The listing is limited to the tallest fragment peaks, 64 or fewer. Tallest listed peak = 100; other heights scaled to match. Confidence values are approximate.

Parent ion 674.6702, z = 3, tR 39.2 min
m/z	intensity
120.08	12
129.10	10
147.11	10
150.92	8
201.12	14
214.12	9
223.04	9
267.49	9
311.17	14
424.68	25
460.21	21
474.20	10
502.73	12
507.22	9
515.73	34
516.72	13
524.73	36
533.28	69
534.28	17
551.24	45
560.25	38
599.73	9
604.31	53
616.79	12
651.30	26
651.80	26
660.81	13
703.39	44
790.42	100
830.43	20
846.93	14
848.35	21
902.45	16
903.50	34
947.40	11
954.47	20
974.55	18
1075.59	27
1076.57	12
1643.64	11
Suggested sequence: DTNWHGHVTALSVAPNFR
Conf.: very likely, 90%
Modifications: none
Molecular formula: C90H132N28O26
Calculated monoisotopic mass: 2020.9868 Da
Mass error: +1.0 ppm
Explained intensity: 72%
Backbone bonds with an ion: 8 of 17
Protein: N-alpha-acetyltransferase 20 (natb-1, Q965S3)
Position in protein: 65-82
Measured neutral mass: 2020.989 Da
Order taken from the database: D1-H7, P15-R18
Peak annotations: 120.08 = Imm-F; 201.12 = internal-VT; 424.68 = b7++; 474.20 = b8++; 515.73 = b9-H2O++; 524.73 = b9++; 533.28 = y4; 551.24 = b10-H2O++; 560.25 = b10++; 604.31 = y5; 616.79 = b11++; 651.30 = b12-H2O++; 651.80 = b12-NH3++; 703.39 = y6; 790.42 = y7; 848.35 = b7; 903.50 = y8; 947.40 = b8; 974.55 = y9; 1075.59 = y10

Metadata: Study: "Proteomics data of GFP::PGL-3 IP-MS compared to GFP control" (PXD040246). Taxonomy: Caenorhabditis elegans. Conditions of this sample: material: embryos; treatment: heat stress (26 °C); extract: GFP-Trap immunoprecipitation. The sample was digested using trypsin. Instrument used: Orbitrap Exploris 480. Fragmentation used: HCD.